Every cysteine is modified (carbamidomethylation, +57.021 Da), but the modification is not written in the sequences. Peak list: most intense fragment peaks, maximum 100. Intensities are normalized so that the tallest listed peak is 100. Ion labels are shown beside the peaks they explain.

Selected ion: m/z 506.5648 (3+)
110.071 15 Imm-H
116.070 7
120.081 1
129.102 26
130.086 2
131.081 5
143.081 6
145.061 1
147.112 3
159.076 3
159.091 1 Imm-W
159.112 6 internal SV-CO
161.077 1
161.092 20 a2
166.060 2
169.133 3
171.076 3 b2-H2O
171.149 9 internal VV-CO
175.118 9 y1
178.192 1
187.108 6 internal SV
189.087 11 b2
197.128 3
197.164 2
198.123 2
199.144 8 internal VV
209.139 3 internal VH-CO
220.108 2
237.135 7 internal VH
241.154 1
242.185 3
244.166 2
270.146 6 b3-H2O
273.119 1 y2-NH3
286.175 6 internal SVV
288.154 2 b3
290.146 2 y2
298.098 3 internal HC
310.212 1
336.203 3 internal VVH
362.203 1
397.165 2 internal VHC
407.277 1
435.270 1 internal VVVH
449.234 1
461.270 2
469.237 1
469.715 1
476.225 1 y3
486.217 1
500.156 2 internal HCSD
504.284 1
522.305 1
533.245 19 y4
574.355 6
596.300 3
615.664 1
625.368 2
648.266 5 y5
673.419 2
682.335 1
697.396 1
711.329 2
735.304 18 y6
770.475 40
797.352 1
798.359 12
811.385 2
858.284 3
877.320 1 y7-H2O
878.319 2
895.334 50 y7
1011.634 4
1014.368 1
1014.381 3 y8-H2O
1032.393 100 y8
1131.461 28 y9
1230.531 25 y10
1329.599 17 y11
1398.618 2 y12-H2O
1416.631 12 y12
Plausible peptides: {"TSVVVHCSDGWDR": "99%"}
Mods: only the fixed ones
Chemical formula: C63H96N20O22S
Calculated mass: 1516.6729 Da
Intensity explained: 70%
Cleavages seen: 12 of 12

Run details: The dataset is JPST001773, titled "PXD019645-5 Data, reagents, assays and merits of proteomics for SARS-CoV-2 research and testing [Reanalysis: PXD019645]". Digestion of the proteins employed trypsin. Mass spectrometer: Orbitrap Fusion Lumos.